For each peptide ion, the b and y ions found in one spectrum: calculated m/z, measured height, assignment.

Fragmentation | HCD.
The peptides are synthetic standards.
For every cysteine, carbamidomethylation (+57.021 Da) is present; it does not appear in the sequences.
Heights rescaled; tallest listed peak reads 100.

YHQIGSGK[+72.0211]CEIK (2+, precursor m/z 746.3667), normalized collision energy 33
(147.113,16.8) y1
(260.197,8.6) y2
(301.130,100.0) b2
(429.188,47.5) b3
(542.272,5.8) b4
(950.461,11.5) y8

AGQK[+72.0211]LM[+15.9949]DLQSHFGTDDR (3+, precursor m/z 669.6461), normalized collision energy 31
(129.066,14.2) b2
(175.119,100.0) y1
(257.124,21.9) b3
(285.666,1.6) b5++
(290.146,26.2) y2
(424.188,15.0) y7++
(457.241,15.0) b4
(467.704,4.6) y8++
(531.734,1.1) y9++
(563.242,18.5) y5
(588.276,24.8) y10++
(645.789,16.8) y11++
(649.314,9.3) b11++
(710.310,20.5) y6
(717.360,6.5) b6
(719.307,14.3) y12++
(751.359,2.9) b13++
(775.849,19.9) y13++
(847.369,9.3) y7
(859.396,2.3) b15++
(875.907,6.7) y14++
(934.401,8.9) y8
(945.471,17.0) b8
(1062.460,6.9) y9
(1175.544,4.4) y10
(1290.571,2.6) y11

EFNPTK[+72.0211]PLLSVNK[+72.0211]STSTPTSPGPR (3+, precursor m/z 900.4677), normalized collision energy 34
(175.119,24.1) y1
(272.172,4.9) y2
(277.118,9.0) b2
(356.193,7.5) y7++
(391.161,12.4) b3
(426.246,28.0) y4
(513.278,8.7) y5
(589.262,6.5) b5
(614.326,7.3) y6
(711.378,100.0) y7
(789.378,24.3) b6
(812.426,25.0) y8
(899.458,46.9) y9
(956.013,4.9) y18++
(999.515,4.8) b8
(1000.506,46.4) y10
(1087.538,66.7) y11
(1112.599,6.6) b9
(1287.654,14.3) y12
(1401.697,22.5) y13
(1500.765,5.7) y14
(1587.797,9.4) y15

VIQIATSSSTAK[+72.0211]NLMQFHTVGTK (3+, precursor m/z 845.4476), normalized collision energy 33
(147.113,40.9) y1
(213.160,49.3) b2
(248.160,9.3) y2
(305.182,34.9) y3
(341.218,100.0) b3
(404.250,24.7) y4
(454.302,10.3) b4
(505.298,21.3) y5
(642.357,24.4) y6
(789.425,23.7) y7
(917.484,20.4) y8
(1041.020,10.4) y19++
(1048.524,33.6) y9
(1161.592,20.1) y21++
(1161.609,20.1) y10
(1275.651,38.0) y11
(1475.767,16.3) y12